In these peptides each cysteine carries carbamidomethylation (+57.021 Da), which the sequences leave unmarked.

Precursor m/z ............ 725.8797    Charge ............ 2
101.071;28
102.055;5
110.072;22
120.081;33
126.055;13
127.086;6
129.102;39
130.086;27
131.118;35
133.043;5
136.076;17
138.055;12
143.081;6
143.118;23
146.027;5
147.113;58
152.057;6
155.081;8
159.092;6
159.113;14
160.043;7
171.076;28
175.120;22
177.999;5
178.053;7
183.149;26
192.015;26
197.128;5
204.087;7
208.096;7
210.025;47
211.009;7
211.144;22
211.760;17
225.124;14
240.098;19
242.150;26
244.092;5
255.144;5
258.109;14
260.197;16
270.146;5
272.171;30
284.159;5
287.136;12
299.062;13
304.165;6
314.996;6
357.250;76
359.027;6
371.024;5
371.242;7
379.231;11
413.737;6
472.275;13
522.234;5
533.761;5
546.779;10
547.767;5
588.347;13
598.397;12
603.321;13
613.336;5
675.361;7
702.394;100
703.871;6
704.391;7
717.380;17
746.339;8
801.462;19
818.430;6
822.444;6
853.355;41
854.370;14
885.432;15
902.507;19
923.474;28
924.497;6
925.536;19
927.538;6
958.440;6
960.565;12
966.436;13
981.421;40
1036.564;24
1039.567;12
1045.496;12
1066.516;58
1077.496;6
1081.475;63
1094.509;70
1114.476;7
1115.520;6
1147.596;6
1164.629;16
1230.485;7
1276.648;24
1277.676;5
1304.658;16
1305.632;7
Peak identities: y_1 +K at 147.113; y_2 +I at 260.197; y_3 +P at 357.250; y_5 +QL at 598.397; y_7 +SD[Cation:Na] at 822.444; y_8 +T at 923.474; y_9 +L at 1036.564; y_10 +Q at 1164.629; y_12 2+ +GQ at 675.361; b_3 +TGQ at 287.136; b_8 at 853.355; b_9 +Q at 981.421; b_10 +L at 1094.509; b_12 +PI at 1304.658; y_1-H2O at 129.102; y_1-NH3 at 130.086; y_10-NH3 at 1147.596; b_10-NH3 at 1077.496; a_10 at 1066.516; a_12 at 1276.648; precursor-NH3 2+ at 717.380; imm Q at 101.071
Suggested sequence: TGQQLTSDQLPIK with a sodium ion in place of a proton (+21.982 Da); the site is not settled (prob. 0.90)
Species: Homo sapiens

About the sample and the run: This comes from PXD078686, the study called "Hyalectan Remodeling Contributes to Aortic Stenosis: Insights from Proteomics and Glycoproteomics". Sample species: Homo sapiens. Sample details: material: aortic valve leaflet; extract: 4 M guanidine hydrochloride extract (core matrisome), deglycosylated. Cleavage enzyme: trypsin. Data were collected with HCD fragmentation on Q Exactive HF.